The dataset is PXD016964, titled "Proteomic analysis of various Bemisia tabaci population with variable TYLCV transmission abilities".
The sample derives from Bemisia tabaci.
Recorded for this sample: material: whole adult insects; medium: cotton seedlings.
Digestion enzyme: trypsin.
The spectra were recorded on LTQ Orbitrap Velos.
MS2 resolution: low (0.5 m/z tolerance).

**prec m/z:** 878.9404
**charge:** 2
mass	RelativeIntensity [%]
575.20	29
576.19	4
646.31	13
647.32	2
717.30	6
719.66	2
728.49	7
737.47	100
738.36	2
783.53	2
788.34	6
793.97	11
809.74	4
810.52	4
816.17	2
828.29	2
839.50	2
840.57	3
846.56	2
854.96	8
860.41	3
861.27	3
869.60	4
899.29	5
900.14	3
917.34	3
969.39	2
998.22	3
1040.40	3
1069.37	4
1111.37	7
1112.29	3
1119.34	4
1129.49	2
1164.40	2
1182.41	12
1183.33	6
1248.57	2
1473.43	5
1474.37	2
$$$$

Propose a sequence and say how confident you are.
VAIPQETTEAAAPESSR
Estimated probability: 0.99

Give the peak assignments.
575.20	y5
646.31	y6
717.30	y7
788.34	y8
917.34	y9
1119.34	y11
1473.43	y14
737.47	y14^2
793.97	y15^2
969.39	b9
1040.40	b10
1111.37	b11
1182.41	b12
899.29	y9-18
1164.40	b12-18
576.19	y5 M+1
647.32	y6 M+1
900.14	y9-18 M+1
1112.29	b11 M+1
1183.33	b12 M+1
1474.37	y14 M+1

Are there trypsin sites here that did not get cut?
None.

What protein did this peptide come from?
RanBD1 domain-containing protein (BEMITA_LOCUS1281, A0A9P0C9I9), residues 279 to 295.